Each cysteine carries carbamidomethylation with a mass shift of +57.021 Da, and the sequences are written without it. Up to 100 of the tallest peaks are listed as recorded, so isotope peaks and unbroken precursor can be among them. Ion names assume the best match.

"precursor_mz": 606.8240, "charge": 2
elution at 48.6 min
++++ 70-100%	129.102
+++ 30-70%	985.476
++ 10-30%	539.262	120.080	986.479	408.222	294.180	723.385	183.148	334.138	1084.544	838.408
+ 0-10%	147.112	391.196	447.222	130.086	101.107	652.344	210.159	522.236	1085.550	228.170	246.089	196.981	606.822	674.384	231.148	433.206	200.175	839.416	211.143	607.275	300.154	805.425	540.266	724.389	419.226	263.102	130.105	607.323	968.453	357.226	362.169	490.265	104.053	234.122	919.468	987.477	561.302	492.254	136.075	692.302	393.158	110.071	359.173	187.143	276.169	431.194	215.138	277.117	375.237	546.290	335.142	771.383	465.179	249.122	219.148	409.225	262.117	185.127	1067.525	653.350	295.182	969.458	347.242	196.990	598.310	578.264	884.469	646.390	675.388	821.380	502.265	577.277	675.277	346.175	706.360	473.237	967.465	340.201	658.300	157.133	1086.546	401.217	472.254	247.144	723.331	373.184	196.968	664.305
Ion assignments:
m/z 147.112: y1
m/z 294.180: y2
m/z 408.222: y3
m/z 539.262: y4
m/z 652.344: y5
m/z 723.385: y6
m/z 838.408: y7
m/z 985.476: y8
m/z 1084.544: y9
m/z 228.170: b2
m/z 375.237: b3
m/z 490.265: b4
m/z 561.302: b5
m/z 674.384: b6
m/z 805.425: b7
m/z 919.468: b8
m/z 129.102: y1-H2O
m/z 130.086: y1-NH3
m/z 276.169: y2-H2O
m/z 391.196: y3-NH3
m/z 522.236: y4-NH3
m/z 706.360: y6-NH3
m/z 821.380: y7-NH3
m/z 967.465: y8-H2O
m/z 968.453: y8-NH3
m/z 1067.525: y9-NH3
m/z 210.159: b2-H2O
m/z 211.143: b2-NH3
m/z 357.226: b3-H2O
m/z 472.254: b4-H2O
m/z 473.237: b4-NH3
m/z 101.107: a1
m/z 200.175: a2
m/z 347.242: a3
m/z 646.390: a6
m/z 598.310: precursor-NH3++
m/z 606.822: precursor++
m/z 157.133: int AI-CO
m/z 185.127: int AI
m/z 219.148: int VF-CO
m/z 234.122: int NF-CO
m/z 246.089: int MN
m/z 247.144: int VF
m/z 262.117: int NF
m/z 263.102: int FD
m/z 300.154: int DAI
m/z 334.138: int FDA
m/z 359.173: int IMN
m/z 362.169: int VFD
m/z 393.158: int MNF
m/z 431.194: int DAIM
m/z 433.206: int VFDA
m/z 447.222: int FDAI
m/z 104.053: imm(M)
m/z 120.080: imm(F)
m/z 130.105: y1-H2O isotope
m/z 295.182: y2 isotope
m/z 335.142: int FDA isotope
m/z 409.225: y3 isotope
m/z 540.266: y4 isotope
m/z 607.323: precursor++ isotope
m/z 653.350: y5 isotope
m/z 675.388: b6 isotope
m/z 724.389: y6 isotope
m/z 839.416: y7 isotope
m/z 969.458: y8-NH3 isotope
m/z 986.479: y8 isotope
m/z 987.477: y8 2nd isotope
m/z 1085.550: y9 isotope
m/z 1086.546: y9 2nd isotope
Best candidate: KVFDAIMNFK
Match probability: 0.99
Molecular formula: C57H89N13O14S; Theoretical neutral mass: 1211.6373 Da; Mass error: -3.1 ppm; Bond coverage: 9 of 9; From protein: Elongation factor 2 (EEF2, P13639)

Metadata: The origin of the sample is Homo sapiens. Sample details: strain: HEK293; material: cells; extract: total proteome; method: SILAC labelling; fraction: 10. MS2 fragmentation method: HCD.